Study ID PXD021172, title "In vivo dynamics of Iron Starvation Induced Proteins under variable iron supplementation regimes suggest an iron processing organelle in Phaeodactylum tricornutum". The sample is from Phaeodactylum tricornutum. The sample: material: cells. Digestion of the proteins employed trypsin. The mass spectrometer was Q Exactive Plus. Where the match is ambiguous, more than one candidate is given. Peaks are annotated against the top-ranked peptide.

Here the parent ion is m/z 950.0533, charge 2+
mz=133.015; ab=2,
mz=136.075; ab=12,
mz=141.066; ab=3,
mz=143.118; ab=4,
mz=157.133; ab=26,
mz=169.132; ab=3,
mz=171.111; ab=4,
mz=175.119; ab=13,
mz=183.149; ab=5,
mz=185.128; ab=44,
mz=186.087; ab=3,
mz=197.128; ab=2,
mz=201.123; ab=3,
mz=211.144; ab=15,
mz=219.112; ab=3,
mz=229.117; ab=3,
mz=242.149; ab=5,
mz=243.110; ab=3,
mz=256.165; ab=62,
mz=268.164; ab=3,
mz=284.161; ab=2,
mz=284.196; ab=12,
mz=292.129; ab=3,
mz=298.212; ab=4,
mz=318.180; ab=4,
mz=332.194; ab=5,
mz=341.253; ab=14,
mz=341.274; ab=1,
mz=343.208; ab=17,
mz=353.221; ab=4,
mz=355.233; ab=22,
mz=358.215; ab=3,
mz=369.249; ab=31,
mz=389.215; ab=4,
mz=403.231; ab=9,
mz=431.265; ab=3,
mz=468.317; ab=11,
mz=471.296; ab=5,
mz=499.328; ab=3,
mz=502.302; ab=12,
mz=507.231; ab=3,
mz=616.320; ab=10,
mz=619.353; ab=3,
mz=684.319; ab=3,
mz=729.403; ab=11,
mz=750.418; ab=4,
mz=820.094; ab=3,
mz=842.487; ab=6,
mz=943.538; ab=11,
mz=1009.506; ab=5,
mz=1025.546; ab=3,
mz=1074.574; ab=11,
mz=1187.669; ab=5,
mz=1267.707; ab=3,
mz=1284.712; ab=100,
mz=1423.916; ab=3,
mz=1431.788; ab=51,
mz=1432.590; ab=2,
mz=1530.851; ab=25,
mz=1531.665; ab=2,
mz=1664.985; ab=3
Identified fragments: y1 +R 175.119, y3 +PA 343.208, y5 +C(+57.02)I 616.320, y6 +L 729.403, y7 +L 842.487, y8 +T 943.538, y9 +M 1074.574, y10 +L 1187.669, y11 +P 1284.712, y12 +F 1431.788, y13 +V 1530.851, b2 +AI 185.128, b3 +A 256.165, b4 +I 369.249, b5 +V 468.317, a2 157.133, a4 341.253, int(PL-CO) 183.149, int(PL) 211.144, int(AIV) 284.196, int(IAI) 298.212, int(AIVF) 431.265
Leading candidate: AIAIVFPLMTLLC(+57.02)IPAR (confident)
PTMs: carbamidomethylation on C13 | Theoretical neutral mass: 1898.0886 Da | Precursor error: +1.8 ppm | Intensity explained: 74% | Bond coverage: 13 of 16 | Protein: Solute carrier protein 4 family (ptSLC4-1, L8B0B5) | Taxon: Phaeodactylum tricornutum | Measured neutral mass: 1898.092 Da